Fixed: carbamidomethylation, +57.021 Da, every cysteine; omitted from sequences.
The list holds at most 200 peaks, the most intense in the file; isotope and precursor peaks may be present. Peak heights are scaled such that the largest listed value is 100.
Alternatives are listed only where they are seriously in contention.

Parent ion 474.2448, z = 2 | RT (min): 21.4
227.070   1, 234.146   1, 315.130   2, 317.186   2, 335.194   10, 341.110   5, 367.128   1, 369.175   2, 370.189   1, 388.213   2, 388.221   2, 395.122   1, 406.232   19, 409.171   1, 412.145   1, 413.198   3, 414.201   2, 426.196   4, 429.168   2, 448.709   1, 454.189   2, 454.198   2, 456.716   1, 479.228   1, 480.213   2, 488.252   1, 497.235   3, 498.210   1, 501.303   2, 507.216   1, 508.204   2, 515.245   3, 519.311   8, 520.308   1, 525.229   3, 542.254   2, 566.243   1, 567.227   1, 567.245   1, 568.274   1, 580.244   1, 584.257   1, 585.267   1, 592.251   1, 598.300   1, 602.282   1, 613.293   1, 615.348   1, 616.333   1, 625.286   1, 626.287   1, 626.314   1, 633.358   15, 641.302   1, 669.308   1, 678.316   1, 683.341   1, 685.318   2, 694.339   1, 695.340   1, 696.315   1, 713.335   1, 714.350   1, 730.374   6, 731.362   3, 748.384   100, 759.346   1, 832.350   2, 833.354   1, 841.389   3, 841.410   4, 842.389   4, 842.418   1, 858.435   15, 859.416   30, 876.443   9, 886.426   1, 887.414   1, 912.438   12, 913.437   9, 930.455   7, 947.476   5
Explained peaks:
- 234.146: y2
- 315.130: b3
- 317.186: y6²⁺
- 335.194: y3
- 388.221: y4-H2O
- 406.232: y4
- 412.145: b4-NH3
- 414.201: int DNLA
- 429.168: b4
- 501.303: y5-H2O
- 519.311: y5
- 525.229: b5-NH3
- 542.254: b5
- 613.293: b6
- 615.348: y6-H2O
- 616.333: y6-NH3
- 633.358: y6
- 714.350: b7
- 730.374: y7-H2O
- 731.362: y7-NH3
- 748.384: y7
- 858.435: y8-H2O
- 859.416: y8-NH3
- 876.443: y8
- 947.476: precursor
Best match: AQDNLATSK
Chance of being right: 99%
Molecular formula: C38H66N12O16
Error: +3.2 ppm
Bonds covered: 7 of 8
Neutral mass: 946.475 Da
Order taken from the database: S8-K9

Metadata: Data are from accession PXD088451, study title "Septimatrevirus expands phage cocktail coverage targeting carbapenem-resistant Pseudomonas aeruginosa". Protease for the digest: trypsin. The peptides were measured on timsTOF HT.